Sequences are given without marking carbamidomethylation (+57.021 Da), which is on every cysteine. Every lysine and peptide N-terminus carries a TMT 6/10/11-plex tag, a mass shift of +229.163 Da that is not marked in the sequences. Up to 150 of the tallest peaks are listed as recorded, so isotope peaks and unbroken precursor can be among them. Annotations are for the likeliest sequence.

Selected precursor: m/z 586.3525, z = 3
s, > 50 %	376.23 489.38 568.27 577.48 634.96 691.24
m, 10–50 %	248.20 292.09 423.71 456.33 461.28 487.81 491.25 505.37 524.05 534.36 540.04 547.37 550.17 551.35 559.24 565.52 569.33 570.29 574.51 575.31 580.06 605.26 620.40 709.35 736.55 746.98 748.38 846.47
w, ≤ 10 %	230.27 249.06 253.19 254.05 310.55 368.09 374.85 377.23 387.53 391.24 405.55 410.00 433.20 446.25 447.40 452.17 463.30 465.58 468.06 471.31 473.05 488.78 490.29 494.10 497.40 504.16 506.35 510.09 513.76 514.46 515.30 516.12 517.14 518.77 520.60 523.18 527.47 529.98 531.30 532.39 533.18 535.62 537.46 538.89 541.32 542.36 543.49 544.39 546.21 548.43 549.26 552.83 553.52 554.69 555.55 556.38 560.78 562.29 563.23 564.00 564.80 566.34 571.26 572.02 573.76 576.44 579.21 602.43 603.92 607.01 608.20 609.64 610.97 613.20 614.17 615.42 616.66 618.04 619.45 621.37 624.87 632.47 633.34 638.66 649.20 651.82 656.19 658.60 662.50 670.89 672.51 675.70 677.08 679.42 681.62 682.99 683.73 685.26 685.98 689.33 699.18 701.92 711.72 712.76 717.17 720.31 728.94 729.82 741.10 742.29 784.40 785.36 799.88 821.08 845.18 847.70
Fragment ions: 376.23 -> y1 | 489.38 -> y2 | 620.40 -> y3 | 748.38 -> y4 | 456.33 -> y5^2+ | 471.31 -> b2 | 846.47 -> b5 | 423.71 -> b5^2+ | 505.37 -> b6^2+ | 634.96 -> b8^2+ | 691.24 -> b9^2+ | 377.23 -> y1 13C | 490.29 -> y2 13C | 621.37 -> y3 13C
First choice: IQYLVYQMLK
Chance of being right: 0.99
Mods: only the fixed ones | Precursor error: -0.4 ppm | Cleavages seen: 6 of 9 | Source protein: Mitogen-activated protein kinase 13 (MAPK13, O15264) | Residues: 127-136 | Species: Homo sapiens | Residues whose order the peaks leave open: I1-Q2, Y3-V5

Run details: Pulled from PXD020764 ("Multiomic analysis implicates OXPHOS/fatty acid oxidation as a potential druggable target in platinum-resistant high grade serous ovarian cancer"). This one is from Homo sapiens. Experimental condition: material: cells; health: high grade serous ovarian cancer; extract: acetyl-lysine peptide enrichment (acetylome); multiplexed conditions: cell line pairs (platinum-sensitive and resistant), carboplatin 8 h, 24 h or vehicle, plus bridge channel. The enzyme used for digestion was trypsin. Spectra were acquired by CID fragmentation; the instrument was Orbitrap Fusion. Fragments were measured at unit resolution, so match them within 0.5 m/z.